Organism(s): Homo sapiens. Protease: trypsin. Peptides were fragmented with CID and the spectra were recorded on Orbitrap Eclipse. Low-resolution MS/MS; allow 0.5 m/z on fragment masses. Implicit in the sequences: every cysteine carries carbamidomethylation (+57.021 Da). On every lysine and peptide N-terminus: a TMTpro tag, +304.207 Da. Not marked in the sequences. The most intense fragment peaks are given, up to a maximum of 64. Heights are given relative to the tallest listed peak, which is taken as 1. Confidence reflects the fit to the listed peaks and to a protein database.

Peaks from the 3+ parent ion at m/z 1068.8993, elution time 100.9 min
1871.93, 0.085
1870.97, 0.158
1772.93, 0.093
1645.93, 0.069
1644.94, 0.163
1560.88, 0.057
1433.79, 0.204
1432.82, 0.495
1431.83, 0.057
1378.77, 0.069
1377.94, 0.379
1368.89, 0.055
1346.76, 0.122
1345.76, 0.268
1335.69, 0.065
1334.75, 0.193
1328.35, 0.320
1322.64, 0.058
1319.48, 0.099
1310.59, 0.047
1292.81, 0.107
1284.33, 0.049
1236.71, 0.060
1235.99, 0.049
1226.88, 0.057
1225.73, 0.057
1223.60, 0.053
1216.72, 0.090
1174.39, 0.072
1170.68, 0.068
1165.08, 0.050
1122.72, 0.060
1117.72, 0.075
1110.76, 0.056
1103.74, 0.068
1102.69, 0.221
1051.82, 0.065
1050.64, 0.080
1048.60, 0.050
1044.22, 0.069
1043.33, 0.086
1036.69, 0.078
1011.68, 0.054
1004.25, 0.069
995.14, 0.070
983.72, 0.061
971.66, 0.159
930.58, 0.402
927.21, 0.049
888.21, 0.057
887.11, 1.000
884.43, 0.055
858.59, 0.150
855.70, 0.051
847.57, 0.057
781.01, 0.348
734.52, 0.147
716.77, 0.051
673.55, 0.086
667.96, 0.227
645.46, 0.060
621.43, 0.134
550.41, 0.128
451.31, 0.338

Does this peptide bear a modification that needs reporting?
No reportable modification.

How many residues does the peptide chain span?
It contains 23 residues.

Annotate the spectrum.
451.31  y1+
550.41  y2+
621.43  y3+
734.52  y4+
847.57  y5+
1122.72  y7+
1334.75  y9+
667.96  y9++
1560.88  y11+
781.01  y11++
1772.93  y13+
887.11  y13++
930.58  y14++
995.14  y15++
1117.72  y17++
1174.39  y18++
1223.60  y19++
645.46  b3+
858.59  b5+
971.66  b6+
1102.69  b7+
1216.72  b8+
1345.76  b9+
673.55  b9++
1432.82  b10+
1644.94  b12+
1870.97  b14+
1292.81  b20++
1328.35  b21++
1377.94  b22++
1165.08  y18-H2O++
927.21  b14-H2O++
1170.68  b18-H2O++
1368.89  b22-H2O++
1103.74  b7+ isotope
1335.69  y9+ isotope
1346.76  b9+ isotope
1433.79  b10+ isotope
1645.93  b12+ isotope
1871.93  b14+ isotope

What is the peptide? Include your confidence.
* NLINVLMNESPDPEPDCDILAVK [99%]